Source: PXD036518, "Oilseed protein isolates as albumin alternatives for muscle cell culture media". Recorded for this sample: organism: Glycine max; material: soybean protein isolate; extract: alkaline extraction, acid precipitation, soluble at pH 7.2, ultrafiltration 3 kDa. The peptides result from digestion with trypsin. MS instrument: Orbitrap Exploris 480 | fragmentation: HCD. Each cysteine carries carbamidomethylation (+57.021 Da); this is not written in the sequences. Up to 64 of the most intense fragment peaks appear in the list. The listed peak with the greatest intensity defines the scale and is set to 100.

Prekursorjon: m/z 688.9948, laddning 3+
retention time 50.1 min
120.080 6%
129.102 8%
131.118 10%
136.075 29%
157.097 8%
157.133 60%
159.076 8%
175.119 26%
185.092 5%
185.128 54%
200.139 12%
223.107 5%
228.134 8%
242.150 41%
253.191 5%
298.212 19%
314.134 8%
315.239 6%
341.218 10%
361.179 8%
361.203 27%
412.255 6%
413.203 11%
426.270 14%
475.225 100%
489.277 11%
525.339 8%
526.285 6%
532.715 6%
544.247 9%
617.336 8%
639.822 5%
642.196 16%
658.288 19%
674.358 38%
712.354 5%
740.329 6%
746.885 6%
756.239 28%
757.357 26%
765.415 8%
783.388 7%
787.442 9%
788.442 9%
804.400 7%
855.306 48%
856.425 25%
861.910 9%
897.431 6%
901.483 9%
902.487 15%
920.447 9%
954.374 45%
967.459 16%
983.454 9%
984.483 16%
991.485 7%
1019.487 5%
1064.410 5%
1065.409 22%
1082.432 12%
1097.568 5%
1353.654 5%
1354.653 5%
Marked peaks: a2 at 129.10, b2 at 157.10, y1 at 175.12, y11(2+) at 639.82, y5 at 712.35, y13(2+) at 746.89, y6 at 783.39, y14(2+) at 804.40, y15(2+) at 861.91, y16(2+) at 897.43, y7 at 920.45, y18(2+) at 983.45, y8 at 991.49
Sequences that fit:
1) VGDADDITSSLAHAHVDWR (0.90)
PTMs: none
Elemental formula: C88H133N27O31
Calculated monoisotopic mass: 2063.9661 Da
Intensity explained: 11%
Backbone bonds with an ion: 12 of 18
Organism: Glycine max
Measured neutral mass: 2063.963 Da
Residues whose order the peaks leave open: I7-T8, S9-L11, H15-W18
Likely co-fragmented peptide: AIPSEVLSNSYNLGQSQVR/3 at m/z 688.02, with b2 at 185.13, y4 at 489.28, y5 at 617.34, y6 at 674.36, y7 at 787.44, y8 at 901.48